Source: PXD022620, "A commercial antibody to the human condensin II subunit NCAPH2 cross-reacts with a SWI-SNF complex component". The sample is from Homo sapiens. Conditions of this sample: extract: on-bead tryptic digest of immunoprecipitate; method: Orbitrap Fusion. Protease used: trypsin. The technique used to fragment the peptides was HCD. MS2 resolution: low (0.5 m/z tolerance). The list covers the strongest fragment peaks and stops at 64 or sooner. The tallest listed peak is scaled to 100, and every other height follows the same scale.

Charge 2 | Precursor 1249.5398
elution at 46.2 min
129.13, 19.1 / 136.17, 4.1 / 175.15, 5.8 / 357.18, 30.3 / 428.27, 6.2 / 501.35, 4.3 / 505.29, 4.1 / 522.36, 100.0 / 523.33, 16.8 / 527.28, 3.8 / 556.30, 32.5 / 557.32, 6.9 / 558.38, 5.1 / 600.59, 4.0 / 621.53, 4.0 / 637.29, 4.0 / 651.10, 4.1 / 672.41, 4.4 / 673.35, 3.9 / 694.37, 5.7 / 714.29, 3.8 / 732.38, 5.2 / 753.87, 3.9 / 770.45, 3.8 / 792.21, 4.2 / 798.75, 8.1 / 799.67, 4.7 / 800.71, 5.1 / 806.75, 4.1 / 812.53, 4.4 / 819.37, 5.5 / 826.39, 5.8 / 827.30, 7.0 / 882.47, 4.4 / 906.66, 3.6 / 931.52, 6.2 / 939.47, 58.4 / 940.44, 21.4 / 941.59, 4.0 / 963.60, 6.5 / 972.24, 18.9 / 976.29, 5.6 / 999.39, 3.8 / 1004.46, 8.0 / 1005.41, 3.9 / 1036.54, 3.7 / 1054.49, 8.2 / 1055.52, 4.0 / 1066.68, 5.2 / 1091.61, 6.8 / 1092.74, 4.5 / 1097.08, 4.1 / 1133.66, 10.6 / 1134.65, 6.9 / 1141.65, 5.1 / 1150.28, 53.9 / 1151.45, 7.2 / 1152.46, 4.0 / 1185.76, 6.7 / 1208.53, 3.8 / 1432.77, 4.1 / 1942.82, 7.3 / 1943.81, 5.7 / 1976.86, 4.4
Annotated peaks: 175.15 -> y1, 522.36 -> y4, 637.29 -> y5, 694.37 -> y6, 882.47 -> y8, 939.47 -> y9, 1054.49 -> y10, 1208.53 -> y12, 1942.82 -> y19, 972.24 -> y19^2, 1150.28 -> y23^2, 1185.76 -> y24^2, 556.30 -> b6, 931.52 -> b9, 1976.86 -> b21, 505.29 -> y4-NH3, 1036.54 -> y10-H2O, 1133.66 -> y11-H2O, 136.17 -> imm(Y), 523.33 -> y4 13C, 557.32 -> b6 13C, 940.44 -> y9 13C, 1055.52 -> y10 13C, 1943.81 -> y19 13C
Rank 1: KAPGSDPFMSSGQGPN[Deamidated]GGMGDPYSR
Assignment confidence: 0.95
Modified residues: deamidation on N16; Elemental formula: C104H156N30O38S2; Explained intensity: 63%; Bonds covered: 12 of 24; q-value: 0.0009; Protein match: AT-rich interactive domain-containing protein 1A (ARID1A, O14497); Organism: Homo sapiens; Precursor neutral mass: 2497.065 Da; Stretches of unproven order: P3-D6, P7-M9, S10-Q13, G14-P15, G18-M19, P22-S24